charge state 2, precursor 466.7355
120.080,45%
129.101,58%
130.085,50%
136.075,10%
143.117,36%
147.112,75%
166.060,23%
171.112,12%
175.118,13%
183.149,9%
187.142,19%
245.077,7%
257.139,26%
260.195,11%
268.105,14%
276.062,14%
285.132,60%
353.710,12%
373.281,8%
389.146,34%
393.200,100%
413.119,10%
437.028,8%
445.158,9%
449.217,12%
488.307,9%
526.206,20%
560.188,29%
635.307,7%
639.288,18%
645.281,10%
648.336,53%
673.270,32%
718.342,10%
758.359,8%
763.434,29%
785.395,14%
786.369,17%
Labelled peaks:
147.112  y1 +K
260.195  y2 +I
373.281  y3 +L
488.307  y4 +D
648.336  y5 +C(+57.02)
785.395  y6 +H
393.200  y6^2+
285.132  b2 +FH
445.158  b3 +C(+57.02)
560.188  b4 +D
673.270  b5 +L
786.369  b6 +I
129.101  y1-H2O
130.085  y1-NH3
257.139  a2
645.281  a5
758.359  a6
276.062  C(+57.02)D internal
389.146  C(+57.02)DL internal
413.119  HC(+57.02)D internal
526.206  HC(+57.02)DL internal
120.080  imm F
Call: FHC(+57.02)DLIK [firm, 99%]
Share of listed intensity explained: 74%
Bond coverage: 6 of 6
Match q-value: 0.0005
Species: Homo sapiens
Neutral mass: 931.456 Da

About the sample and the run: Enzymatic digestion was performed using trypsin. Fragmentation was carried out by HCD, with Orbitrap Exploris 480 as the instrument.